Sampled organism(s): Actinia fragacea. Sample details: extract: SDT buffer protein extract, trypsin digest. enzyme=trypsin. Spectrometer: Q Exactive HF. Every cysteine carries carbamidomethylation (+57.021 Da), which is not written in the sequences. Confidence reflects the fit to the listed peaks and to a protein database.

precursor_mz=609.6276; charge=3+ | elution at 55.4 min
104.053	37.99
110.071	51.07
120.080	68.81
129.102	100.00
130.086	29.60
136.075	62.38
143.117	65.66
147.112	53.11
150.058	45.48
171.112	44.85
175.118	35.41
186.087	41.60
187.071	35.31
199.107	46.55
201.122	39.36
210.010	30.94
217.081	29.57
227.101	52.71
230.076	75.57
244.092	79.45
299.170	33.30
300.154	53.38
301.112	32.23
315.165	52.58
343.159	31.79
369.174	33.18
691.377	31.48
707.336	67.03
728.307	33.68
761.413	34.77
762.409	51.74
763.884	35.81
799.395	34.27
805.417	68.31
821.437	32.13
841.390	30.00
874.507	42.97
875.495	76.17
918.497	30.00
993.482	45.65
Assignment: DNAISELDKLSEDSYK
Reliability: fairly confident, 90%
Mods: none; Calculated mass: 1825.8582 Da; Mass error: +1.5 ppm; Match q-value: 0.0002; Measured neutral mass: 1825.861 Da; Order not shown by the fragments: D1-N2, S5-K9, S11-D13, S14-Y15
Interpreted peaks: y1 (147.112) | y3 2+ (199.107) | y6 (728.307) | y7 (841.390) | y12 2+ (707.336) | y13 2+ (763.884) | y14 2+ (799.395) | b2 (230.076) | b3 (301.112) | y1-H2O (129.102) | y1-NH3 (130.086) | internal NAI (299.170) | Imm-Y (136.075)